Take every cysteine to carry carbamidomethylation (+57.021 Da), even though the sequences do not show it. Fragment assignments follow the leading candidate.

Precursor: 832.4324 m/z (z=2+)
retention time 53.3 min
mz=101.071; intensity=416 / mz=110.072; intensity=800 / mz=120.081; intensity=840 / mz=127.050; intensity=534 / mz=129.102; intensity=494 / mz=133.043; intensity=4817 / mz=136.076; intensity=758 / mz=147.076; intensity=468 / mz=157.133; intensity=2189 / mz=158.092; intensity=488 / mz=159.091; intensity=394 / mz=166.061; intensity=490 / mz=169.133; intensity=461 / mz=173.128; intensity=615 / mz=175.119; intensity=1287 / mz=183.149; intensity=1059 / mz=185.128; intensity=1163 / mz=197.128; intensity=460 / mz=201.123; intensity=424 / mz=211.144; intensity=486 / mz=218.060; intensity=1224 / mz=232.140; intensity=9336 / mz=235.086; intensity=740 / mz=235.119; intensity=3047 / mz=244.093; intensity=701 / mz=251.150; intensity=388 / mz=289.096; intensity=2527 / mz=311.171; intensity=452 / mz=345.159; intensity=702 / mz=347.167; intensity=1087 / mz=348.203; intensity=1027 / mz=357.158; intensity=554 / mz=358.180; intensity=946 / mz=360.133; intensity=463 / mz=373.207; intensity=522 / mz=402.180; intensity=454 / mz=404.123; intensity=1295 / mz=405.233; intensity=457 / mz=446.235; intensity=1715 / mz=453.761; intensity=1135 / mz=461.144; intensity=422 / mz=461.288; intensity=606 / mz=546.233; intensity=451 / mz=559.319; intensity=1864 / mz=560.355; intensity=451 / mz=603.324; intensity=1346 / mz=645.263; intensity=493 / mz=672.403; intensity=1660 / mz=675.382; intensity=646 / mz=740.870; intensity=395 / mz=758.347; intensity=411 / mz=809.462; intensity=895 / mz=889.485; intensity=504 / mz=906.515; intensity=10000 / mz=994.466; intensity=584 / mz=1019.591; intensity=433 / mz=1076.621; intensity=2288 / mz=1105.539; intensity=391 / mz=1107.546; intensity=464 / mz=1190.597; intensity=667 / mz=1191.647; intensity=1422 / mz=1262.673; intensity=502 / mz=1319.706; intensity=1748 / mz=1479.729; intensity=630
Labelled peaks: y1 (175.119) | y2 (232.140) | y3 (347.167) | y4 (446.235) | y5 (559.319) | y6 (672.403) | y7 (809.462) | y8 (906.515) | y8++ (453.761) | y9 (1019.591) | y10 (1076.621) | y11 (1191.647) | y12 (1262.673) | y13 (1319.706) | y14 (1479.729) | b2 (185.128) | b3 (345.159) | b4 (402.180) | b7 (645.263) | b8 (758.347) | b11 (1105.539) | y1-NH3 (158.092) | y8-NH3 (889.485) | a2 (157.133) | int. LP-CO (183.149) | int. LP (211.144) | int. CG (218.060) | int. PH (235.119) | int. GAD (244.093) | int. HL (251.150) | int. CGA (289.096) | int. LPH (348.203) | int. CGAD (404.123) | int. LPHL (461.288) | int. PHLIV (560.355) | int. PHLIVD (675.382) | immonium H (110.072) | immonium C(cam) (133.043)
Plausible peptides:
1) ALCGADGLPHLIVDGR | 0.99
Monoisotopic mass: 1662.8512 Da
Explained intensity: 81%
Protein's organism: Synechococcus sp.
Observed mass: 1662.850 Da
Cleavage: one end was not made by the enzyme
Order taken from the database: A1-L2

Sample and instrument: The sample originates from Synechococcus elongatus PCC 7942 = FACHB-805. Sample details: strain: PCC 7942; material: isolated thylakoid membranes; genotype: wild type; medium: BG11; treatment: growth light (40 µmol photons m-2 s-1); time: 14 days. Protease: trypsin. Which instrument? Q Exactive.